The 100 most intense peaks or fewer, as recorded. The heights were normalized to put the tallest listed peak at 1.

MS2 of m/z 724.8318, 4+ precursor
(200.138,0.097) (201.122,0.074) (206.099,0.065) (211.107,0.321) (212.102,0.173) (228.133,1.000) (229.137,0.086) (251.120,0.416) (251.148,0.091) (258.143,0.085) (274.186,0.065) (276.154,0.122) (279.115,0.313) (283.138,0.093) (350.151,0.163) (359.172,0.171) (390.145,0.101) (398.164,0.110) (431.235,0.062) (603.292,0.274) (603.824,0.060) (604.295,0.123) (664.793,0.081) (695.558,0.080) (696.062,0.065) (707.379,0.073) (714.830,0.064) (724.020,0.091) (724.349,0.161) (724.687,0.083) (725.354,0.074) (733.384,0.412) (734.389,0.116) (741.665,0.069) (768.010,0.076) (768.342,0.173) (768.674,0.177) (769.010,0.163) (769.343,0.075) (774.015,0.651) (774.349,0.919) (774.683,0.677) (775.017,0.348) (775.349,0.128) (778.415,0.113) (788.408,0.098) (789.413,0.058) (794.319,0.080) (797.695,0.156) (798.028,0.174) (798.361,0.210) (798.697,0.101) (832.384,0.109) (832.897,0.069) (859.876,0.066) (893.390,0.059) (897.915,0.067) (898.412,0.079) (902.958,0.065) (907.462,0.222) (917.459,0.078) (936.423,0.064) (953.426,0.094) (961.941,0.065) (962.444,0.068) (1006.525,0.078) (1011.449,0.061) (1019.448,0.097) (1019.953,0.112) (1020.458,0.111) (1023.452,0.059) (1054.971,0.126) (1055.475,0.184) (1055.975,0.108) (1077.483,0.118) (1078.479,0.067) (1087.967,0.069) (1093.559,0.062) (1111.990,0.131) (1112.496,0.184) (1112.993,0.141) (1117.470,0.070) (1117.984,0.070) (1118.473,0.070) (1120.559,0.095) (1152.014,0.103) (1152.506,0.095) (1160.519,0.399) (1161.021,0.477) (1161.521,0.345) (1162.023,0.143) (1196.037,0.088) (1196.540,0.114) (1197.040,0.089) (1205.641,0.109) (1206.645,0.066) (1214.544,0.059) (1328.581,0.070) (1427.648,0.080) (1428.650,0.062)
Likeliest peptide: VQMFAPNADQMHVVNHC[Carbamidomethyl]EGKPTEEK
Assignment confidence: firm, 99%
Formula: C122H190N36O40S3 | Monoisotopic mass: 2895.3102 Da | Share of listed intensity explained: 71% | Organism: Sparus aurata
Peak assignments: 228.133 b_2; 774.349 y_20 3+ isotope; 774.683 y_20 3+ 2nd isotope; 774.015 y_20 3+; 1161.021 y_20 2+ isotope; 251.120 internal MF-CO; 1160.519 y_20 2+; 775.017 y_20 3+ 3rd isotope; 1161.521 y_20 2+ 2nd isotope; 211.107 b_2-NH3; 279.115 internal MF; 603.292 y_5; 798.361 b_21 3+ 2nd isotope; 1112.496 y_19 2+ isotope; 798.028 b_21 3+ isotope; 212.102 internal PN; 359.172 b_3; 350.151 internal MFA; 797.695 b_21 3+; 1162.023 y_20 2+ 3rd isotope; 1112.993 y_19 2+ 2nd isotope; 1111.990 y_19 2+; 604.295 y_5 isotope; 276.154 y_2; 1077.483 y_9; 1196.540 b_21 2+ isotope; 1019.953 y_17 2+ isotope; 1020.458 y_17 2+ 2nd isotope; 398.164 internal PNAD; 832.384 y_14 2+; 1152.014 y_20-NH3 2+; 798.697 b_21 3+ 3rd isotope; 788.408 y_7; 200.138 a_2; 1019.448 y_17 2+; 1152.506 y_20-NH3 2+ isotope; 953.426 y_16-NH3 2+; 283.138 internal APN; 1197.040 b_21 2+ 2nd isotope; 1196.037 b_21 2+; 229.137 b_2 isotope; 258.143 y_2-H2O; 664.793 y_11 2+; 1427.648 y_12; 898.412 y_15 2+ isotope; 917.459 y_8; 1328.581 y_11; 741.665 y_19 3+; 962.444 y_16 2+ isotope; 897.915 y_15 2+; 1078.479 y_9 isotope; 961.941 y_16 2+; 1428.650 y_12 isotope; 1214.544 y_10; 789.413 y_7 isotope

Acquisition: Source species: Sparus aurata. Sample conditions: material: skin mucus; treatment: hypoxia. Proteins were cut into peptides with trypsin. These spectra were measured on Q Exactive.